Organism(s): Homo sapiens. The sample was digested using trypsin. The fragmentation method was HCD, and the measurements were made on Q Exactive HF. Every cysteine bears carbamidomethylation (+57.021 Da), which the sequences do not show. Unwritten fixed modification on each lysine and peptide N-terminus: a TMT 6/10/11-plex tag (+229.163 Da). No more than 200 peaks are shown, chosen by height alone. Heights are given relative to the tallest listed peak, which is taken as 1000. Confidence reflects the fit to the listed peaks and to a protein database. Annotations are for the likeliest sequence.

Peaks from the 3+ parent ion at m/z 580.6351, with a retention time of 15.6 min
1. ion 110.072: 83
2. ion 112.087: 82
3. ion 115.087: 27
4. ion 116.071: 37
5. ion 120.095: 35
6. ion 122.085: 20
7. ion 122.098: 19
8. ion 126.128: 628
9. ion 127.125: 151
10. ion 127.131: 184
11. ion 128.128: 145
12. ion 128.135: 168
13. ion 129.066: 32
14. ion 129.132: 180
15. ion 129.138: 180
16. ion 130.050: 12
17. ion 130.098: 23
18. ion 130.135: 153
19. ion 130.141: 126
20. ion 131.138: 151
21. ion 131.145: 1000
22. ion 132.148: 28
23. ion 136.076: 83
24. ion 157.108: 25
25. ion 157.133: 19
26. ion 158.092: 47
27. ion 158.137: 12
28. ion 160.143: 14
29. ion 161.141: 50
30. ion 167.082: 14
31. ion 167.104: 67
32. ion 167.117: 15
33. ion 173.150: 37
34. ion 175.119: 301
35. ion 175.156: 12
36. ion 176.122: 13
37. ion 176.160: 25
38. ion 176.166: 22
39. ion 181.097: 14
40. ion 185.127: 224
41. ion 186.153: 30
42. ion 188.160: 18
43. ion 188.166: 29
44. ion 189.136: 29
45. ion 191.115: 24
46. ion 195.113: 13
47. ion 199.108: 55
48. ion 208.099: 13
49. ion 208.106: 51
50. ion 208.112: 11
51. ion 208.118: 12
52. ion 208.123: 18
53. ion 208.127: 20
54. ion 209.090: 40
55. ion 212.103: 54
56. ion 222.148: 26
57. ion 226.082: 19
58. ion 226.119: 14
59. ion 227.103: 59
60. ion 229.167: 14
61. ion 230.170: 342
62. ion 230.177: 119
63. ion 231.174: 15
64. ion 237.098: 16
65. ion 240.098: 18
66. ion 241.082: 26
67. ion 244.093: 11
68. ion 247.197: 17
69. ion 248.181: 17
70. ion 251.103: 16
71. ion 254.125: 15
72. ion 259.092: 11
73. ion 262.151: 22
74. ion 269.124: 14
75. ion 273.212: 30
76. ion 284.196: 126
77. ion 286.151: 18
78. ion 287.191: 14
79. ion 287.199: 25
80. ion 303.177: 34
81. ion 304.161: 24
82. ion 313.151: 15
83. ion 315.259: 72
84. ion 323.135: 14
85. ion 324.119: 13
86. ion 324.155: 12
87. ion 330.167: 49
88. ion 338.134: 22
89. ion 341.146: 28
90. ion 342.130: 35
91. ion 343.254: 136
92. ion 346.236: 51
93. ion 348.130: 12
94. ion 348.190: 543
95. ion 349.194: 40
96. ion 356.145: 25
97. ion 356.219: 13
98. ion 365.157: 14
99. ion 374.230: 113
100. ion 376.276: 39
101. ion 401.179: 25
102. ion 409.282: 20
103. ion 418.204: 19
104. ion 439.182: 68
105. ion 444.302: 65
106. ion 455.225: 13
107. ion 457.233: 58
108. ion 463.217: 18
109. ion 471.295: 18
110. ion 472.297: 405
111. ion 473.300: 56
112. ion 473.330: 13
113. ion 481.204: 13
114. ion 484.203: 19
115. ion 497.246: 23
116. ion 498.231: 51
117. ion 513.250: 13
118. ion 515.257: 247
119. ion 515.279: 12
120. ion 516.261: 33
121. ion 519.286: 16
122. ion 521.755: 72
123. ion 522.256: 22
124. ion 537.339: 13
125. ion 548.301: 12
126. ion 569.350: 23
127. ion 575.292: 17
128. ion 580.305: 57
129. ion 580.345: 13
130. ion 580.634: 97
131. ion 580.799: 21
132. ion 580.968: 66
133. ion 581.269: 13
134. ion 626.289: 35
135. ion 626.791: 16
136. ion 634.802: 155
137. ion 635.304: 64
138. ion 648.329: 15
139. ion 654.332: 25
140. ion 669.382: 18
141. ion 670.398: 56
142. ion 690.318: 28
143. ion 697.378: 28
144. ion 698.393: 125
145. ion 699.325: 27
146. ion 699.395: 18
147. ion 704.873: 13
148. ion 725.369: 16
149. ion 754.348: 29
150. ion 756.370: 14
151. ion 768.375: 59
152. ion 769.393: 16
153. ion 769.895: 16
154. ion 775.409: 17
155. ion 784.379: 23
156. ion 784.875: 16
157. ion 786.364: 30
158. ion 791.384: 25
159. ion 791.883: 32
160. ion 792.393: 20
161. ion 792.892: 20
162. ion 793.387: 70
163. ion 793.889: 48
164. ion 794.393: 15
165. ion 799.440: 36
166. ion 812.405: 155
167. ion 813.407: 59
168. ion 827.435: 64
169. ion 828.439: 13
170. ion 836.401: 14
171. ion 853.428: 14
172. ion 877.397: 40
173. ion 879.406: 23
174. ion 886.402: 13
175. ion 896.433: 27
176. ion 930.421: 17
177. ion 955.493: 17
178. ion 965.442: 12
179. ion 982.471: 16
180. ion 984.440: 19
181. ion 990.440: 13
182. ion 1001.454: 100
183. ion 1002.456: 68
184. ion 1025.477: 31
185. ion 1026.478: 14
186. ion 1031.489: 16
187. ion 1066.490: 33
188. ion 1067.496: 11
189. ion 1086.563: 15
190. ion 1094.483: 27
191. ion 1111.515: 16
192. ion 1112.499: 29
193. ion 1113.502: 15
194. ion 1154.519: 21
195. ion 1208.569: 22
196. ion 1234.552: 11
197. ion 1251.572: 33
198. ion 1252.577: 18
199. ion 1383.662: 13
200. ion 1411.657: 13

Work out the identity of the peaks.
- y1 +R, 175.119
- y2 +E, 304.161
- y3 +N, 418.204
- y4 +P, 515.257
- y7^2 +QNR, 457.233
- y8^2 +E, 521.755
- y10^2 +PE, 634.802
- y11^2 +E, 699.325
- b1 +L, 343.254
- b2 +E, 472.297
- b3 +P, 569.350
- b4 +E, 698.393
- b5 +E, 827.435
- b6 +Q, 955.493
- y1-H2O, 157.108
- y1-NH3, 158.092
- y2-H2O, 286.151
- y3-NH3, 401.179
- y4-H2O, 497.246
- y4-NH3, 498.231
- y5-NH3, 654.332
- y6-NH3, 768.375
- y7-NH3, 896.433
- y8-NH3, 1025.477
- y9-NH3, 1154.519
- y10-NH3, 1251.572
- y10-NH3^2, 626.289
- y11-H2O^2, 690.318
- a1, 315.259
- a2, 444.302
- a4, 670.398
- a5, 799.440
- precursor^3, 580.634
- PNE-H2O internal, 323.135
- EPE-H2O internal, 338.134
- PNE internal, 341.146
- EPE internal, 356.145
- PEEQ internal, 484.203
- PEEQNR internal, 754.348
- imm. R-NH3, 112.087
- cleaved tag, 230.170
- reporter ion, 126.128
- reporter ion, 127.125
- reporter ion, 127.131
- reporter ion, 128.128
- reporter ion, 128.135
- reporter ion, 129.132
- reporter ion, 129.138
- reporter ion, 130.135
- reporter ion, 130.141
- reporter ion, 131.138
- reporter ion, 131.145
- reporter ion iso1, 132.148
- y1 iso1, 176.122
- cleaved tag iso1, 231.174
- b2 iso1, 473.300
- y4 iso1, 516.261
- y8^2 iso1, 522.256
- precursor^3 iso1, 580.968
- y10-NH3^2 iso1, 626.791
- y10^2 iso1, 635.304
- b4 iso1, 699.395
- b5 iso1, 828.439
- y8-NH3 iso1, 1026.478
- y10-NH3 iso1, 1252.577

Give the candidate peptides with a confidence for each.
LEPEEQNRPNER
ID confidence: 0.99
Alternative assignments: none in contention

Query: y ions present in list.
y1, y2, y3, y4, y7, y8, y10 and y11.

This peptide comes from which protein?
Histone-lysine N-methyltransferase NSD3 (NSD3, Q9BZ95), residues 219 to 230.

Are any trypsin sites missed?
Missed cleavages: none.